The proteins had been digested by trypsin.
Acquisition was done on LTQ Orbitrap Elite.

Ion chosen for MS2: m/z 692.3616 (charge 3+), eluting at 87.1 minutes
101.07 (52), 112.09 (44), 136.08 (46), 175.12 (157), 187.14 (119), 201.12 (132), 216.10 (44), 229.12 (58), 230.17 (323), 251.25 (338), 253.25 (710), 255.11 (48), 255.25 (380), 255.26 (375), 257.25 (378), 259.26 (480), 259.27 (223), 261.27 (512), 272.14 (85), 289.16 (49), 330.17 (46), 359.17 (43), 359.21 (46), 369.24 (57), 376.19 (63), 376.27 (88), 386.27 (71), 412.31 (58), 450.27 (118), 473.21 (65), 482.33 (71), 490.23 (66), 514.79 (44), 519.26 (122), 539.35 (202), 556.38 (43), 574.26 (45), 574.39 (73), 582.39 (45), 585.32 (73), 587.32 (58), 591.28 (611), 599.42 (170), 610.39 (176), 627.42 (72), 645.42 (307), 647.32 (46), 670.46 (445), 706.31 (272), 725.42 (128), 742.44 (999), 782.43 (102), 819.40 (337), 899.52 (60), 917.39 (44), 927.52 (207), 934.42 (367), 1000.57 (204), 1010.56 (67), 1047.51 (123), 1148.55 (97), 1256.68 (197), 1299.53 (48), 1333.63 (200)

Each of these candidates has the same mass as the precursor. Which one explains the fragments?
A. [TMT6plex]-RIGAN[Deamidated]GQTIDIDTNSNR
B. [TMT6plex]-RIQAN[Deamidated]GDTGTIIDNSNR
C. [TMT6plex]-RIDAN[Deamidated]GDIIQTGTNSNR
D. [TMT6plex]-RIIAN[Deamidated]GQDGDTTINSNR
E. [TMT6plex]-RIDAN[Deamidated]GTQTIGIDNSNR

Option A, [TMT6plex]-RIGAN[Deamidated]GQTIDIDTNSNR. Matched b and y ion counts: 18 for A, 6 for B, 6 for C, 5 for D and 5 for E.

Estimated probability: 0.99
Annotated peaks:
m/z 101.07: imm Q
m/z 112.09: imm R-17
m/z 175.12: y1
m/z 201.12: int(ID-28)
m/z 216.10: int(TN)
m/z 229.12: int(ID)
m/z 230.17: tag ion
m/z 272.14: y2-17
m/z 289.16: y2
m/z 330.17: int(TID)
m/z 359.17: y3-17
m/z 376.19: y3
m/z 386.27: b1
m/z 473.21: y4-17
m/z 482.33: b2-17
m/z 490.23: y4
m/z 514.79: b8(2+)
m/z 539.35: b3-17
m/z 556.38: b3
m/z 574.26: y5-17
m/z 591.28: y5
m/z 599.42: a4
m/z 610.39: b4-17
m/z 627.42: b4
m/z 706.31: y6
m/z 725.42: b5-17
m/z 742.44: b5
m/z 782.43: b6-17
m/z 819.40: y7
m/z 899.52: a7
m/z 917.39: y8-17
m/z 927.52: b7
m/z 934.42: y8
m/z 1010.56: b8-18
m/z 1047.51: y9
m/z 1148.55: y10
m/z 1256.68: b10
m/z 1333.63: y12